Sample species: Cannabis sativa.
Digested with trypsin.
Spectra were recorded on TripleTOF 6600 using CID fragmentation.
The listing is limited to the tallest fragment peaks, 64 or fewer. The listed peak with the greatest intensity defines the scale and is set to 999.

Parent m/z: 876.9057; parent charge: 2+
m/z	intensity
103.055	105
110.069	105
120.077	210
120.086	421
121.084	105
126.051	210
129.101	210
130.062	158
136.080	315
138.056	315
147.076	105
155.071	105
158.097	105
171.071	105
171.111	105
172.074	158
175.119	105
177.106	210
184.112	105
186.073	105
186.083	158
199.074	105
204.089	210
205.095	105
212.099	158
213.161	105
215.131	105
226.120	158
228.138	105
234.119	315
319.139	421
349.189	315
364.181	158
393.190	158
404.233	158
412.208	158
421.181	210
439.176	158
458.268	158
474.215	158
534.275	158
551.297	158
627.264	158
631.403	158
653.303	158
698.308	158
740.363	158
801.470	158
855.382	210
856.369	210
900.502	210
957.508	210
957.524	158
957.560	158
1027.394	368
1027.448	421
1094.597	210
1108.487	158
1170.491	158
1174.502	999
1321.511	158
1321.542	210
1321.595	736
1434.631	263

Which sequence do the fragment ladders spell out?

Given a precursor m/z of 876.9057 and a charge of 2+, the neutral mass equals 1751.797 Da.

From a start of water plus a proton (19.018), the y ions read from the C-terminal end:
y1 175.119: +156.101 = R
y3 349.189: +174.070 = possibly S + S
y5 627.264: +278.075 = a gap that may be D + Y, or M + M(+15.99) (this step gives no order)
y6 740.363: +113.099 = L/I
y7 855.382: +115.019 = D
y9 1027.448: +172.066 = a gap that may be A + T, or D + G (this step gives no order)
y10 1174.502: +147.054 = F
From the end of the y ladder to the whole peptide (MH+): 578.30 = a stretch that the mass alone does not identify

b ladder from the N-terminus, baseline proton = 1.007:
b? 172.074: +171.067 = a gap that may be G + N (this step gives no order)
b? 319.139: +147.065 = F

From b 319.139, y 1174.502 and the neutral mass: 260.17 = a gap that may be F + L/I (this step gives no order)

So far the sequence reads <171.067>F<260.17>F<172.066>DL<278.075><174.070>R, with masses in place of the unread parts. Leu and Ile weigh the same, so both are written L.

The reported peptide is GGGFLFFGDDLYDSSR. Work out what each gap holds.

171.067: GGG, 171.064 by calculation
260.17: LF, 260.152 by calculation
172.066: GD, 172.048 by calculation
278.075: YD, 278.090 by calculation
174.070: SS, 174.064 by calculation
The peptide's calculated mass is 1751.779 Da.

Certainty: confident, 99%
What each peak is: 175.119 (y1), 349.189 (y3), 627.264 (y5), 740.363 (y6), 855.382 (y7), 1027.448 (y9), 1174.502 (y10), 1321.595 (y11), 1434.631 (y12), 172.074 (b3), 319.139 (b4)